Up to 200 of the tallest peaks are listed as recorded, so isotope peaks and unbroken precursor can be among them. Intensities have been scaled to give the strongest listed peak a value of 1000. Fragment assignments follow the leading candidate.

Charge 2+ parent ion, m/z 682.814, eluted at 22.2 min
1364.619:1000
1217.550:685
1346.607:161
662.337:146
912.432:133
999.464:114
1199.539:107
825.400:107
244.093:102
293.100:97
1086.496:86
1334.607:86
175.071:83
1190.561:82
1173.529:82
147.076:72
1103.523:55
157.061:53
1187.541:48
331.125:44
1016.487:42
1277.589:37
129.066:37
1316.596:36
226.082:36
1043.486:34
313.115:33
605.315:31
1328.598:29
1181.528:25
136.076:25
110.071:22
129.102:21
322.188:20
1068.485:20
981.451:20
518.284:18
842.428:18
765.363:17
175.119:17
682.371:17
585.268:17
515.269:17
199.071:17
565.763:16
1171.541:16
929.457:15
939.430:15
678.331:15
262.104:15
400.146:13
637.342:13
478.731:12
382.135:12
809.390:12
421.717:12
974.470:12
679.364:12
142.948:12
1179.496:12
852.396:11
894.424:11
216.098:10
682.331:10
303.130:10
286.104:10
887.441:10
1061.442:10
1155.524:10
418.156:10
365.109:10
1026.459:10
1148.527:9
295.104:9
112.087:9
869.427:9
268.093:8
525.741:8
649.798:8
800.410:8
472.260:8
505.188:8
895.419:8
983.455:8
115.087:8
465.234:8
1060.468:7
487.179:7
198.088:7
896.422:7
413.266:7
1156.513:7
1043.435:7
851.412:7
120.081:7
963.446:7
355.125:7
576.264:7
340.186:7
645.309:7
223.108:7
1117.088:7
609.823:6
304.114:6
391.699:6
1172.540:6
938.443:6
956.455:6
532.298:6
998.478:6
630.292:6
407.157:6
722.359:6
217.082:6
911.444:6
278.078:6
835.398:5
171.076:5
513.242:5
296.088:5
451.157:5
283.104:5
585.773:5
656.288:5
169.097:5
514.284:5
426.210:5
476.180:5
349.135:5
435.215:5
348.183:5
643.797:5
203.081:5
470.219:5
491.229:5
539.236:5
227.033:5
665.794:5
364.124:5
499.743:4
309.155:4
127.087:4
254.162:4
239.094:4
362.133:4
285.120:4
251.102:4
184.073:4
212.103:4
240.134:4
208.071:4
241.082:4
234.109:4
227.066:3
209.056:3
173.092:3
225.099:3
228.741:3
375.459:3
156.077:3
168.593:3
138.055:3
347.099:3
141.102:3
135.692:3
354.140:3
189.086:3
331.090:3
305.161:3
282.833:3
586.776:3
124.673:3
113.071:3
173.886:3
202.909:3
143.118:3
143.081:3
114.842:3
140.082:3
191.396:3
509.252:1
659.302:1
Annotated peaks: immonium R-NH3 = 112.087, immonium F = 120.081, immonium Y = 136.076, a2 = 147.076, b2-H2O = 157.061, b2 = 175.071, a3 = 234.109, b3-H2O = 244.093, b3 = 262.104, y2-NH3 = 305.161, y2 = 322.188, b4-H2O = 331.125, y6 2+ = 340.186, b4 = 349.135, b5-H2O = 418.156, y7 2+ = 421.717, y8 2+ = 465.234, y9-H2O 2+ = 499.743, b6-H2O = 505.188, y4-NH3 = 518.284, y5-NH3 = 605.315, y12-H2O 2+ = 630.292, y6-NH3 = 662.337, y6 = 679.364, y7-NH3 = 825.400, y7 = 842.428, y8-H2O = 911.444, y8-NH3 = 912.432, y8 = 929.457, y9-H2O = 998.478, y9-NH3 = 999.464, y9 = 1016.487, b11 = 1043.435, y10-NH3 = 1086.496, y10 = 1103.523, a12 = 1171.541, a12 isotope = 1172.540, y11-NH3 = 1173.529, b12-H2O = 1181.528, y11 = 1190.561, b12 = 1199.539, y12 = 1277.589, parent = 1364.619
What it could be:
1. SSSSSSYGSGRRF (secure, 99%)
Modified residues: none | Calculated mass: 1363.6117 Da | Cleavages seen: 9 of 12

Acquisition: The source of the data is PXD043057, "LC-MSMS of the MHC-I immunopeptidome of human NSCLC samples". The biological source of the sample is Homo sapiens. Sample conditions: material: lung tumor tissue; clinical group: non-small cell lung carcinoma; extract: MHC class I immunoprecipitation (W6/32), eluted peptides. Data were acquired on peptides that had not been treated with a protease. MS/MS acquired on orbitrap.